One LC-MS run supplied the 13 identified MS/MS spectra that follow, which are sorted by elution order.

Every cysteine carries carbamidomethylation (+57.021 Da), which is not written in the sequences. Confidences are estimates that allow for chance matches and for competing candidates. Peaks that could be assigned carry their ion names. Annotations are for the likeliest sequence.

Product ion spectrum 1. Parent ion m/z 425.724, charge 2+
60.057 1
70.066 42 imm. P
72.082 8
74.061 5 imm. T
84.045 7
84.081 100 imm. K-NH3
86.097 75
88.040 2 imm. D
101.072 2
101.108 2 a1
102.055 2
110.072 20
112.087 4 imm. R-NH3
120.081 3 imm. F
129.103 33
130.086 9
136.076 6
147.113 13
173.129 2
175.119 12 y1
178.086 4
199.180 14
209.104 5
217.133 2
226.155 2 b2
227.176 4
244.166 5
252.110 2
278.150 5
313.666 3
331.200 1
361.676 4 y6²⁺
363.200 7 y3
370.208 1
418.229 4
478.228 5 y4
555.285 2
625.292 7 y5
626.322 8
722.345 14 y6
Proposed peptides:
1. KPFDSTR - high
Mods: none; Molecular formula: C37H59N11O12; Explained intensity: 47%; Bond coverage: 5 of 6; Observed mass: 849.433 Da; Order taken from the database: S5-T6

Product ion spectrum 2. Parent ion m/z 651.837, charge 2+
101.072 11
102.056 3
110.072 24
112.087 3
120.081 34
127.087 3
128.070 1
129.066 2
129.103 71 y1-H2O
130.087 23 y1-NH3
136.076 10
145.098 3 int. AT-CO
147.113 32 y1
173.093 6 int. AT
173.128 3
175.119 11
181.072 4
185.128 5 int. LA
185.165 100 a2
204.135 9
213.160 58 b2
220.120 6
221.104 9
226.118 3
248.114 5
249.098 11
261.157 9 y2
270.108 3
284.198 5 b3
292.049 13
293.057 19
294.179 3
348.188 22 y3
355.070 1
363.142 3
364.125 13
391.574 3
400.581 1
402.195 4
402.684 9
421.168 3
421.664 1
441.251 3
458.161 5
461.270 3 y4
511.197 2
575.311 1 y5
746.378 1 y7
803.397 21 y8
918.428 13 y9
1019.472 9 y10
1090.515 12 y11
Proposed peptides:
1. VLATDGGNNISNK - high
Mods: none; Molecular formula: C53H91N17O21; Explained intensity: 62%; Bond coverage: 10 of 12; Observed mass: 1301.659 Da; Order taken from the database: V1-L2, G7-N8

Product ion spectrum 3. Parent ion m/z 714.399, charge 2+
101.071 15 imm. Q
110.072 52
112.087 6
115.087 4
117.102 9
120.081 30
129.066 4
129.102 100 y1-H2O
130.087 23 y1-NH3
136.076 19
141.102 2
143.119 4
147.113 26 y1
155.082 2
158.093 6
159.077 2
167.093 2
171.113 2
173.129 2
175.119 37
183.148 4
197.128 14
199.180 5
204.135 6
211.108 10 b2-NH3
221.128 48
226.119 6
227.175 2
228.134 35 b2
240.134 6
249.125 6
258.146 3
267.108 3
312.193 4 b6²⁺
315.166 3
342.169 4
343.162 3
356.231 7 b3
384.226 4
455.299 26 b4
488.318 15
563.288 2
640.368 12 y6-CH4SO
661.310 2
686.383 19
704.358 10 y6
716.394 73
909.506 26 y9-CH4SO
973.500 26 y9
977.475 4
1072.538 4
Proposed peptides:
1. VQKVPATPM[Oxidation]EALK - high
Mods: oxidation on M9; Molecular formula: C63H110N16O19S; Explained intensity: 43%; Bond coverage: 6 of 12; Observed mass: 1426.783 Da; Order taken from the database: V1-Q2, P5-A6, P8-L12

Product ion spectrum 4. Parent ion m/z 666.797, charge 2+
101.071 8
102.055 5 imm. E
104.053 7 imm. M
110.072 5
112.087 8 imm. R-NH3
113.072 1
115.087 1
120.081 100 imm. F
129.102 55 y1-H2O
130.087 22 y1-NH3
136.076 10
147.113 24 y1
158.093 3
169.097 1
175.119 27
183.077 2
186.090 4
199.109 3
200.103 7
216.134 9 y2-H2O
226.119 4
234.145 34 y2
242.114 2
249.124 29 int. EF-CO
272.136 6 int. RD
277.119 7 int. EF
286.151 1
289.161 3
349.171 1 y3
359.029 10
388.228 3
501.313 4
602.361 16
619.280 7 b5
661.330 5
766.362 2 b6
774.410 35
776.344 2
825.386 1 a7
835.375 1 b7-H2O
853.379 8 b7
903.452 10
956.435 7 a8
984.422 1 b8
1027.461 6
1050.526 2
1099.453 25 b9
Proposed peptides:
1. FARDEFSMDSK - high
Mods: none; Molecular formula: C57H85N15O20S; Explained intensity: 67%; Bond coverage: 6 of 10; Observed mass: 1331.579 Da; Order taken from the database: F1-E5

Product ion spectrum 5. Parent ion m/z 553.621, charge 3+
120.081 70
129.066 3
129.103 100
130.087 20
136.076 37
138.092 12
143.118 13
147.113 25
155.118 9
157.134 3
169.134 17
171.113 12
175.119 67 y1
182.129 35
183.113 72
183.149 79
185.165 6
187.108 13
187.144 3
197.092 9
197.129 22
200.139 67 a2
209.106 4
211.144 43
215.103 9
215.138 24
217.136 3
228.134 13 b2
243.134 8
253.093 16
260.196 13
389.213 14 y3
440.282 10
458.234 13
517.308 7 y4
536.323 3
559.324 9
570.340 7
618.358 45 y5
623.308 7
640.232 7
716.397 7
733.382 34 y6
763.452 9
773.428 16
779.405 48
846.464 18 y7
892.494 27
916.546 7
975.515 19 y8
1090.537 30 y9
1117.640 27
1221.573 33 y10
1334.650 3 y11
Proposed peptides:
1. QVPLMDEIDTKVDR - high
Mods: none; Molecular formula: C70H119N19O25S; Explained intensity: 28%; Bond coverage: 11 of 13; Observed mass: 1657.841 Da; Order taken from the database: Q1-V2, V12-D13

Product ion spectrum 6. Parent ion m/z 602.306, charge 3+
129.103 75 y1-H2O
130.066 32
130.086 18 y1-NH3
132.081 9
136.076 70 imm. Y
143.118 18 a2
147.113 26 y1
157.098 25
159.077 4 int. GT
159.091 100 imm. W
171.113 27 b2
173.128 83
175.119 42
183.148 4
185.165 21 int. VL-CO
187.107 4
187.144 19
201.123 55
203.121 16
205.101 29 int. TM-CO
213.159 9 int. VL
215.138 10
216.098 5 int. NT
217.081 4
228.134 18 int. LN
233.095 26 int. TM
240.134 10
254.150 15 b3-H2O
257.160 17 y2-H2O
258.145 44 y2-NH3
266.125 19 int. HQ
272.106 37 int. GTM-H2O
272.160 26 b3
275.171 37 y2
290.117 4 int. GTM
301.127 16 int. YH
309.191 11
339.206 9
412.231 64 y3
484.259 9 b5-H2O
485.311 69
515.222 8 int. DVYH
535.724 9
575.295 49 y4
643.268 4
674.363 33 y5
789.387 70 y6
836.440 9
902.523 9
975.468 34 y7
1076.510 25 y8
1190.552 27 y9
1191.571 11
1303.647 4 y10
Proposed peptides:
1. LGTMVLNTWDVYHQK - high
Mods: none; Molecular formula: C82H125N21O23S; Explained intensity: 69%; Bond coverage: 12 of 14; Observed mass: 1803.896 Da; Order taken from the database: L1-G2, M4-V5

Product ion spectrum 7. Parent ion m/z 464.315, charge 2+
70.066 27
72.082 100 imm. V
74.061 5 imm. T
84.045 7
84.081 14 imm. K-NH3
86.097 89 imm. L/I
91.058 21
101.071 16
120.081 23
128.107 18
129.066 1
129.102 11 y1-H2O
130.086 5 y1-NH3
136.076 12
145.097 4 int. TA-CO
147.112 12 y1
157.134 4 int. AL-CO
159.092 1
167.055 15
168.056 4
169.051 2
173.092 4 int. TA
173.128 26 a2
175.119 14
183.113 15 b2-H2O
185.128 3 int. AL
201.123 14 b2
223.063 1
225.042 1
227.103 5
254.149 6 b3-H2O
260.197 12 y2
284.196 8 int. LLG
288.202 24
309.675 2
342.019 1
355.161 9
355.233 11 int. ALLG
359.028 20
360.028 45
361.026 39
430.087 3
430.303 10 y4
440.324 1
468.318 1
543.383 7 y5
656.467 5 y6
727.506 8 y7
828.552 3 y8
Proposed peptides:
1. VTALLGILK - high
Mods: none; Molecular formula: C44H82N10O11; Explained intensity: 55%; Bond coverage: 7 of 8; Observed mass: 926.615 Da; Order taken from the database: G6-I7

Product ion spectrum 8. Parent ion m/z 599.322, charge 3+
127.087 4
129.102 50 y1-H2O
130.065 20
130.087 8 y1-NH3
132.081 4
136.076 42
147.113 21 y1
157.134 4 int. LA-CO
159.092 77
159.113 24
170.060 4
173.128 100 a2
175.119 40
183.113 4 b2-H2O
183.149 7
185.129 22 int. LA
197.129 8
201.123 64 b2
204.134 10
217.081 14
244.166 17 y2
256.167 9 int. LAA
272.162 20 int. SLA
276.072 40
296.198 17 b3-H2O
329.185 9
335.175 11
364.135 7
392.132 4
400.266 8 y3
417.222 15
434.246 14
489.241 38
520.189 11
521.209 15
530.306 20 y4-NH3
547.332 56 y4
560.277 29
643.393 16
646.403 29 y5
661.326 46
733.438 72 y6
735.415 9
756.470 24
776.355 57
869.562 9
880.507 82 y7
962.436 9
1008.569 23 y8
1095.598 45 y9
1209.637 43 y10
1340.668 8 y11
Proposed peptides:
1. LSLAAMNSQFSVFRPK - high
Mods: none; Molecular formula: C81H130N22O22S; Explained intensity: 54%; Bond coverage: 12 of 15; Observed mass: 1794.944 Da; Order taken from the database: L1-S2, L3-A5

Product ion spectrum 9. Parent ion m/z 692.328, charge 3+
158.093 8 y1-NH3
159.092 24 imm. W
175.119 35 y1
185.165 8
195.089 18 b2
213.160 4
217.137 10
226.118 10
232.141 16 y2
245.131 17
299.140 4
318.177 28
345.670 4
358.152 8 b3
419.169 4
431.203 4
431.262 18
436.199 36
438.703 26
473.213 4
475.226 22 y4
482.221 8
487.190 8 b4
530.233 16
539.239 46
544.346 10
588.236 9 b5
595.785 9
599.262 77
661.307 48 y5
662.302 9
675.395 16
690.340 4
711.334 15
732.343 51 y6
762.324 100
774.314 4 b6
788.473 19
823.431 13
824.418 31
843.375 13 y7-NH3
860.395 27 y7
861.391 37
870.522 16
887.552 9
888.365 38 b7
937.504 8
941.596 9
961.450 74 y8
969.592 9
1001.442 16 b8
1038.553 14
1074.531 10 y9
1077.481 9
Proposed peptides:
1. GHYETWNLLTQAWNEGR - high
Mods: none; Molecular formula: C93H131N27O28; Explained intensity: 39%; Bond coverage: 14 of 16; Observed mass: 2073.962 Da; Order taken from the database: G1-H2, N14-E15

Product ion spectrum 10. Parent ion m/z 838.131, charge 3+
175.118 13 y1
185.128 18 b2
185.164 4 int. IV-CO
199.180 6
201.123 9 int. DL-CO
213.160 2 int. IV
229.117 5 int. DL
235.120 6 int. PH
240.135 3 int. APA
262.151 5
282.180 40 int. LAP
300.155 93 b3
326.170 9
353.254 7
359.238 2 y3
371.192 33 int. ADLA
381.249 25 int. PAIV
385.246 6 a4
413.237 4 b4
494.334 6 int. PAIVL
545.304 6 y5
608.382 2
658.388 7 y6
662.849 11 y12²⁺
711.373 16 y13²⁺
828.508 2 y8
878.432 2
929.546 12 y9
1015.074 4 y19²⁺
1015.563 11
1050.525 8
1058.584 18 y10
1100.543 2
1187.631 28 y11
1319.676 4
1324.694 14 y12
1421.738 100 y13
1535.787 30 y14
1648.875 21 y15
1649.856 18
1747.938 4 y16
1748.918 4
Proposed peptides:
1. IADLAPAIVLNPHEETGILGEAIR - high
Mods: none; Molecular formula: C112H186N30O35; Explained intensity: 88%; Bond coverage: 17 of 23; Observed mass: 2511.371 Da; Order taken from the database: I1-A2, P6-I8, G17-I18, G20-E21, A22-I23

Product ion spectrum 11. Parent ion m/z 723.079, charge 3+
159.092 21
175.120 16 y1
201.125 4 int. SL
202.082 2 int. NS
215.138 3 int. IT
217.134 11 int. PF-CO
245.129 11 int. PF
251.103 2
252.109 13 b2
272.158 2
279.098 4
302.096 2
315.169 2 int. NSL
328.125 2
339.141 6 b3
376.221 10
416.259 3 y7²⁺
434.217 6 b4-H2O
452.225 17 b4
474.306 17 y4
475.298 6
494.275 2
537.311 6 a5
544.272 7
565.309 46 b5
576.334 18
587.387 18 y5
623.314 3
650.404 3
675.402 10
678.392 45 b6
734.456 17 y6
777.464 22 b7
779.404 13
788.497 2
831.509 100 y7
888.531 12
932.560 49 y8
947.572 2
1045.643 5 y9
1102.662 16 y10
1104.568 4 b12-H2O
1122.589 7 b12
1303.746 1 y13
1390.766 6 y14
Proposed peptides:
1. HNSLILVSGGSGITPFISVIR - high
Mods: none; Molecular formula: C98H163N27O28; Explained intensity: 80%; Bond coverage: 15 of 20; Observed mass: 2166.215 Da; Order taken from the database: H1-N2, G9-S11, S18-I20

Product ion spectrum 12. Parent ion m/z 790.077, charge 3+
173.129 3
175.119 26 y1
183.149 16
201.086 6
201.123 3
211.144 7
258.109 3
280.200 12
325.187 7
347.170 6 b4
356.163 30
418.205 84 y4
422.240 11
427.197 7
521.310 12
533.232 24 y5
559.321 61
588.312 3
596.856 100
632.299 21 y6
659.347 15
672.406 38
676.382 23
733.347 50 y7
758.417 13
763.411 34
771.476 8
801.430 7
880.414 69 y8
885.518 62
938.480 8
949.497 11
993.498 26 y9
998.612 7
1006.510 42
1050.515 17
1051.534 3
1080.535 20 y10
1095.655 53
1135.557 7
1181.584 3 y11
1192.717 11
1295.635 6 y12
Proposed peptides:
1. AAFGLGTAATVLNTSLFTVDGGER - fairly high
Mods: none; Molecular formula: C104H166N28O35; Explained intensity: 34%; Bond coverage: 11 of 23; Observed mass: 2367.209 Da; Order taken from the database: A1-G4, L5-L12, G21-E23

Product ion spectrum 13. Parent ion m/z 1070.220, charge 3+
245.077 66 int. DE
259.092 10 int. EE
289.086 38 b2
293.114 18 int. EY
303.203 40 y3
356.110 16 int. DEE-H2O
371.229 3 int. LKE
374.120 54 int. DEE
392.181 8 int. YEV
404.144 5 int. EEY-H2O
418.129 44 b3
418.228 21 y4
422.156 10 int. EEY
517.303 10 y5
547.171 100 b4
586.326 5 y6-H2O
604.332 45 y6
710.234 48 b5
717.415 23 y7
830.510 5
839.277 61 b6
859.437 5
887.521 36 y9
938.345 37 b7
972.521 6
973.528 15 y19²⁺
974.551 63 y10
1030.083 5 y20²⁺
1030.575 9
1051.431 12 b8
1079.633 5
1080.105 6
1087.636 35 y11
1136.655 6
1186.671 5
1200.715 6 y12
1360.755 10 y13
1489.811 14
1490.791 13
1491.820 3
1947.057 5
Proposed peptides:
1. [Acetyl]-MDEEYEVIVLGTGLKECILSGLLSVDGVK - high
Mods: acetylation on the N-terminus; Molecular formula: C141H234N32O48S2; Explained intensity: 91%; Bond coverage: 19 of 28; Observed mass: 3207.638 Da; Order taken from the database: M1-D2, G11-E16, G21-L22, G27-K29

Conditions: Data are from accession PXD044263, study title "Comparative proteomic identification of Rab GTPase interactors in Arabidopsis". In terms of species, the sample is from Arabidopsis thaliana. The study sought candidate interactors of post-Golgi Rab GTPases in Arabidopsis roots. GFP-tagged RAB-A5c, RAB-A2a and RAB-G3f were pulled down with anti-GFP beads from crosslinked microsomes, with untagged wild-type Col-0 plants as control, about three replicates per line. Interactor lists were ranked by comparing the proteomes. Sample details: strain: Col-0; material: roots; treatment: naphthyl acetic acid; dose: 5 µM; time: 3 days after treatment (17 days growth); medium: 0.3x Murashige and Skoog, 1% sucrose, liquid; extract: anti-GFP co-immunoprecipitation of crosslinked microsomes. The protein sample was treated with trypsin for digestion. Mass spectrometer used: Q Exactive.